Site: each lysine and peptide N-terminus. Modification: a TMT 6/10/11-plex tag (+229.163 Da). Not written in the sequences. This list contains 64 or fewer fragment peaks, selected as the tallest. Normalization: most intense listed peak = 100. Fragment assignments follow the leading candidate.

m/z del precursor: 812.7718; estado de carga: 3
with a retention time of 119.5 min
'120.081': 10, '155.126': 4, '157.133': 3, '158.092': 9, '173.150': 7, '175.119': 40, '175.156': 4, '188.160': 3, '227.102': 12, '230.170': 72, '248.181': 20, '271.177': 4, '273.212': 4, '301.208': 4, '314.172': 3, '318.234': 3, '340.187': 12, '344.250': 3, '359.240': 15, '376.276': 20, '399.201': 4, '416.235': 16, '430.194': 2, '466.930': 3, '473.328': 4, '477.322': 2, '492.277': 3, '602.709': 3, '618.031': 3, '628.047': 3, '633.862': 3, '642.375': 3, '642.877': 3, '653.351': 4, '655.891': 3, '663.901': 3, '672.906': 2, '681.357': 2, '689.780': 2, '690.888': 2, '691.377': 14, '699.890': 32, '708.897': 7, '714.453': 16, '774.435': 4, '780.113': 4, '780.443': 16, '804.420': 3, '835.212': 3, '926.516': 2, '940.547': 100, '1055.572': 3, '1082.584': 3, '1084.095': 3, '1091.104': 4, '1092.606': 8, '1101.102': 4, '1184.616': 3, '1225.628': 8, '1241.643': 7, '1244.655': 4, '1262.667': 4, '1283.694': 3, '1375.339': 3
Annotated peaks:
y1 +R: 175.12
y3 +AI: 359.24
y6 +LLE: 714.45
y8 +PE: 940.55
y9 +D: 1055.57
y10 +E: 1184.62
y11 +V: 1283.69
b1 +A: 301.21
b2 +D: 416.24
y1-NH3: 158.09
y2-NH3: 271.18
b8-H3PO4++: 642.38
b9-H3PO4++: 699.89
a1: 273.21
precursor-H3PO4+++: 780.11
int PE: 227.10
int LEA: 314.17
int PEL: 340.19
int PELLEA: 653.35
cleaved tag: 230.17
b8-H3PO4++ iso1: 642.88
Best candidate: ADS[+79.9663]GRKVEDPELLEAIR - 99%
Error: +4.5 ppm
Matched intensity: 62%
Bonds covered: 9 of 16
Neutral mass: 2435.294 Da

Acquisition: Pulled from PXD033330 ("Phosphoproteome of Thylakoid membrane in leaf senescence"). This one is from Arabidopsis thaliana. Recorded for this sample: material: leaf thylakoid membrane; extract: phosphopeptides (Fe3+-NTA IMAC enrichment); fraction: 03. The proteins were cleaved with trypsin. Data were collected on Q Exactive.